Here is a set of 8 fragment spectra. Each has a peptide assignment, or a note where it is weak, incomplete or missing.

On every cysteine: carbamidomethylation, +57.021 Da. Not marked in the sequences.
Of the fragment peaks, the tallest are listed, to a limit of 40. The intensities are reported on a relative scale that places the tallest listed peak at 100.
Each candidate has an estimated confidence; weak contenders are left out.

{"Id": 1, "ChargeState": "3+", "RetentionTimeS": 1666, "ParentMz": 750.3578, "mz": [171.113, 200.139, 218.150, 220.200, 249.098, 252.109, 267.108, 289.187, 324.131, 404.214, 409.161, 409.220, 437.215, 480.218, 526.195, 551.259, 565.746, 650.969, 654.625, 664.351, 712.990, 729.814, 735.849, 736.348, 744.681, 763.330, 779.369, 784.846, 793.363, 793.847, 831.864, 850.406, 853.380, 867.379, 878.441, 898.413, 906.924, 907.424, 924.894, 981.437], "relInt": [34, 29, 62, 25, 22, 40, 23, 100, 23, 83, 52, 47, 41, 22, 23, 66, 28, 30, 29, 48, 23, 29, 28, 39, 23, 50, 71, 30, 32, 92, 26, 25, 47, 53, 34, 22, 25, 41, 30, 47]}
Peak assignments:
218.150  y2
289.187  y3
735.849  y13^2
793.363  y14^2
906.924  y16^2
171.113  b2
437.215  b4
551.259  b5
664.351  b6
779.369  b7
878.441  b8
729.814  b13^2
793.847  b14^2
867.379  b15^2
200.139  y2-18
898.413  y16-17^2
784.846  b14-18^2
409.220  a4
744.681  precursor-17^3
249.098  int EH-18
252.109  int HN
267.108  int EH
324.131  int GEH
480.218  int HNID
736.348  y13^2 isotope
907.424  y16^2 isotope
Peptide call: LGEHNIDVLEGNEQFINAAK with a potassium ion in place of a proton (+37.956 Da) (unlocalised), highly likely
Organism: Sus scrofa

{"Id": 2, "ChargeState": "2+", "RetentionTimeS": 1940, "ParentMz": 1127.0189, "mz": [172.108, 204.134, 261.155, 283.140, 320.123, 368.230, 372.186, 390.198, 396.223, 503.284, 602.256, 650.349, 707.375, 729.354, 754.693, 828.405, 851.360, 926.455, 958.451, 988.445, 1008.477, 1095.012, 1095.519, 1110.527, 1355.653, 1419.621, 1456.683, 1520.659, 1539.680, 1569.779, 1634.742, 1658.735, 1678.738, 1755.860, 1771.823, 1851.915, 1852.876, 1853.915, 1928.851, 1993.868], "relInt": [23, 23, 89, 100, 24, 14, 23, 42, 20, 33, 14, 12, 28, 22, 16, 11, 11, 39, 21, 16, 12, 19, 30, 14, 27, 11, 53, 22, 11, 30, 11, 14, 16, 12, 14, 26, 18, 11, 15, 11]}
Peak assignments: none made
Peptide call: no reliable match

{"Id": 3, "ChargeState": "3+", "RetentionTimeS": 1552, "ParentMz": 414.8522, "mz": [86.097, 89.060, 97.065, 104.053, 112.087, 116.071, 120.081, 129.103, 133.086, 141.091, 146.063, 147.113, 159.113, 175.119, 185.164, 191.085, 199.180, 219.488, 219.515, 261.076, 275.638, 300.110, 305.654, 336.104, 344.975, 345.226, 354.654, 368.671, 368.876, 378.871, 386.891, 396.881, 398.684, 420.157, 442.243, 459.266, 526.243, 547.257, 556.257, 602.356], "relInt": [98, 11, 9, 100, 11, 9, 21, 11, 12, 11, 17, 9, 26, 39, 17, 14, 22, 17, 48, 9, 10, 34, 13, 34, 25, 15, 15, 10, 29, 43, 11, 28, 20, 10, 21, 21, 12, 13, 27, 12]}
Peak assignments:
175.119  y1
345.226  y3
459.266  y4
398.684  y7^2
556.257  y10^2
442.243  y4-17
354.654  y6-17^2
547.257  y10-18^2
191.085  a2
86.097  imm(L/I)
104.053  imm(M)
112.087  imm(R-17)
Peptide call: MSVEADINGLR and a calcium ion in place of two protons (+37.947 Da), position not fixed by the fragments, highly likely
Organism: Homo sapiens

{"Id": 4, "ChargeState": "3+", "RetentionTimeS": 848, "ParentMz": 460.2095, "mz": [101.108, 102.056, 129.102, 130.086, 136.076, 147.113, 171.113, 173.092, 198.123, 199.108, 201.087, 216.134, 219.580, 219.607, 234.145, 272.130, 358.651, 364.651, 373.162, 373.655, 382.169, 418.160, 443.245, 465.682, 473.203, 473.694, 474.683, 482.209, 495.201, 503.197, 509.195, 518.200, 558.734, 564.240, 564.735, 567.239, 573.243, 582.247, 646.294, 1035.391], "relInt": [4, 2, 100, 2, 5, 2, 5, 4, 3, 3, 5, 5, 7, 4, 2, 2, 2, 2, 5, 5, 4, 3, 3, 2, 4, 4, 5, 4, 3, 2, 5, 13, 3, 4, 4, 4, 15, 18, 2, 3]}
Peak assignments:
147.113  y1
234.145  y2
482.209  y8^2
582.247  y10^2
646.294  y11^2
216.134  b2
573.243  b10^2
129.102  y1-18
130.086  y1-17
173.092  y3-17^2
473.203  y8-18^2
473.694  y8-17^2
198.123  b2-18
199.108  b2-17
564.240  b10-18^2
101.108  imm(K)
102.056  imm(E)
136.076  imm(Y)
Peptide call: SKAEAESLYQSK with a calcium ion in place of two protons (+37.947 Da) (unlocalised), about even

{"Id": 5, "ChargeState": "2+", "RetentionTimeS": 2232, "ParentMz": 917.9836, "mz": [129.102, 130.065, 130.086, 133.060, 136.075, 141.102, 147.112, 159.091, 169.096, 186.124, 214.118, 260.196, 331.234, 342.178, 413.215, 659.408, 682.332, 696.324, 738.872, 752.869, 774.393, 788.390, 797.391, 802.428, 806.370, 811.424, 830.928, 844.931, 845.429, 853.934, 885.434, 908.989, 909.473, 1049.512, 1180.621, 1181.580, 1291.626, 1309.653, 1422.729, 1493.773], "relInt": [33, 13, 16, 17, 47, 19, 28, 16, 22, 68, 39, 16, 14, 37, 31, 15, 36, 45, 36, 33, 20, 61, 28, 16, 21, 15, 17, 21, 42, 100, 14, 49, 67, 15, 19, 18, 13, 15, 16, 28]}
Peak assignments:
147.112  y1
260.196  y2
331.234  y3
659.408  y6
1309.653  y11
1422.729  y12
1493.773  y13
811.424  y14^2
214.118  b2
342.178  b3
413.215  b4
806.370  b7
129.102  y1-18
130.086  y1-17
738.872  y13-17^2
802.428  y14-18^2
186.124  a2
909.473  precursor-17^2
Peptide call: NVQALEIELQSQLALK + a calcium ion in place of two protons (+37.947 Da) (site open), highly likely
Organism: Homo sapiens

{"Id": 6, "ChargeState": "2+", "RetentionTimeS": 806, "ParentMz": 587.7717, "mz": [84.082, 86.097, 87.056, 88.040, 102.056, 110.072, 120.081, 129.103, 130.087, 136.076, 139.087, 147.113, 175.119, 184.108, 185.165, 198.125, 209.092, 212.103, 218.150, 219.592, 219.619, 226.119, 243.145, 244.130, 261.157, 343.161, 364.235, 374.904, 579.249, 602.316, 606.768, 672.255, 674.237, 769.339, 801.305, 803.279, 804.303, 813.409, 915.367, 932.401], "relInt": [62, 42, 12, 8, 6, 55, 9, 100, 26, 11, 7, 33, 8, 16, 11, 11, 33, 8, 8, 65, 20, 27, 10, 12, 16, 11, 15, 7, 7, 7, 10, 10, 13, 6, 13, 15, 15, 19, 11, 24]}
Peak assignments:
147.113  y1
261.157  y2
769.339  y6
932.401  y7
243.145  b2
672.255  b5
801.305  b6
129.103  y1-18
130.087  y1-17
244.130  y2-17
915.367  y7-17
226.119  b2-17
87.056  a1
84.082  imm(K-17)
86.097  imm(L/I)
88.040  imm(D)
102.056  imm(E)
136.076  imm(Y)
Peptide call: NKYEDEINK and a sodium ion in place of a proton (+21.982 Da), position not fixed by the fragments, highly likely

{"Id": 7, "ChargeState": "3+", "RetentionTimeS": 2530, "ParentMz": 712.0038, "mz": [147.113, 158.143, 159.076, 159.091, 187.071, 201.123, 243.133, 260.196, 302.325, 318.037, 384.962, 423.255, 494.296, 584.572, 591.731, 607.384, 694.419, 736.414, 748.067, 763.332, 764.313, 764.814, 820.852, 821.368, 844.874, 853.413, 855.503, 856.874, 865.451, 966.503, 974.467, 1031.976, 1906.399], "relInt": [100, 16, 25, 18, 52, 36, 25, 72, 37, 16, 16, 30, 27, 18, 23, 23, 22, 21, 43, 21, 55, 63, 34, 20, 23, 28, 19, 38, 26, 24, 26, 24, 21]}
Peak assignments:
147.113  y1
260.196  y2
423.255  y3
494.296  y4
607.384  y5
736.414  y6
865.451  y7
966.503  y8
853.413  y14^2
974.467  y16^2
1031.976  y17^2
187.071  b2
159.076  a2
201.123  int SL
243.133  int LE
Peptide call: ADLEMQIESLTEELAYLK with a calcium ion in place of two protons (+37.947 Da) (unlocalised), highly likely
Organism: Homo sapiens

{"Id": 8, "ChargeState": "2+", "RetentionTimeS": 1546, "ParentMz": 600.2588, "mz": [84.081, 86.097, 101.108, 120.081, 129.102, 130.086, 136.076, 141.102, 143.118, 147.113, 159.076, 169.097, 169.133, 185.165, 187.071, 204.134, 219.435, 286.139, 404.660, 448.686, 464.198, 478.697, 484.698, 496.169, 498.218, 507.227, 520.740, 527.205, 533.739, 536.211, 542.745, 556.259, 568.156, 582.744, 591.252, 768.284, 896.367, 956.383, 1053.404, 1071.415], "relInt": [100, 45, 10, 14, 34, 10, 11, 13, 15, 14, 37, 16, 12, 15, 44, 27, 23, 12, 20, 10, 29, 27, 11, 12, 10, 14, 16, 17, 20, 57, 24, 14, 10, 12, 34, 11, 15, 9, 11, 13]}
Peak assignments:
147.113  y1
204.134  y2
507.227  y9^2
542.745  y10^2
187.071  b2
286.139  b3
568.156  b5
1053.404  b10
129.102  y1-18
130.086  y1-17
896.367  y8-18
448.686  y8-18^2
498.218  y9-18^2
533.739  y10-18^2
159.076  a2
591.252  precursor-18^2
84.081  imm(K-17)
86.097  imm(L/I)
101.108  imm(K)
Peptide call: DAVEDLESVGK + a calcium ion in place of two protons (+37.947 Da) (site open), highly likely
Organism: Homo sapiens

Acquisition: The material is from Plasmodium falciparum 3D7. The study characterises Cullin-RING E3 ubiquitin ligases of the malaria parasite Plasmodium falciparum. Peptides were generated by digestion with trypsin. Acquired on Q Exactive HF with HCD.